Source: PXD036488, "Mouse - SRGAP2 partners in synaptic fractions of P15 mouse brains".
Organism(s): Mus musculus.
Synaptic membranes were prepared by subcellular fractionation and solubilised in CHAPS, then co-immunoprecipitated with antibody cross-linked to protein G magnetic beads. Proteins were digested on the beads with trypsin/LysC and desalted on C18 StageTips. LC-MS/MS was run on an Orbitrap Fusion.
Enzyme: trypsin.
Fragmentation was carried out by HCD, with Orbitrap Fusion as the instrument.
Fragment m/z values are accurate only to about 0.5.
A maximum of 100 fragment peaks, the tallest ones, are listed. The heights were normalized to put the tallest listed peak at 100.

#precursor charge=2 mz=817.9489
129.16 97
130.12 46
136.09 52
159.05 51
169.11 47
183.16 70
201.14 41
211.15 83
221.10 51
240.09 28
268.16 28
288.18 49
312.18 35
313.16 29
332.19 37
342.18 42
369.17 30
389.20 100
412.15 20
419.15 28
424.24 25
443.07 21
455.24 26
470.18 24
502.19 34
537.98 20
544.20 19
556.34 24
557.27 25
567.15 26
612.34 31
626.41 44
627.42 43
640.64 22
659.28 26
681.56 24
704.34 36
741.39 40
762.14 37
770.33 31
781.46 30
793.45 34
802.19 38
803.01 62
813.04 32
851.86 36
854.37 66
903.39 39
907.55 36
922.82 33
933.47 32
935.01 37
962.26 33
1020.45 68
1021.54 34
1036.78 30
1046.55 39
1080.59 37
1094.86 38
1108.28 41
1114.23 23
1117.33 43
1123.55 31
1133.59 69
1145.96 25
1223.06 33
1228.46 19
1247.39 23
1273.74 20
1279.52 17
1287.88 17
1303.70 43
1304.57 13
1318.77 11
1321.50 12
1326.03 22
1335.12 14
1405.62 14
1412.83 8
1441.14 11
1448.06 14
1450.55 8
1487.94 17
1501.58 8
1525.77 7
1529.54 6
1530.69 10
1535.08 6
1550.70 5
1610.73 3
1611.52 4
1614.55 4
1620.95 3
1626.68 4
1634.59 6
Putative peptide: [Acetyl]-AAFGLLSYEQRPLK
Certainty: probable
Modifications: acetylation on the N-terminus | Molecular formula: C76H119N19O21 | Theoretical neutral mass: 1633.8828 Da | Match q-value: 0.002 | From protein: Mediator of RNA polymerase II transcription subunit 12-like protein (Med12l, Q8BQM9) | Organism: Mus musculus | Observed mass: 1633.883 Da | Order taken from the database: A1-A2, E9-K14
Peak labels: 129.16 = y1-H2O | 136.09 = immonium Y | 332.19 = b3 | 389.20 = b4 | 502.19 = b5 | 567.15 = y9^2 | 770.33 = y6 | 933.47 = y7 | 1020.45 = y8 | 1021.54 = y8+i | 1133.59 = y9 | 1303.70 = y11 | 1304.57 = y11+i | 1450.55 = y12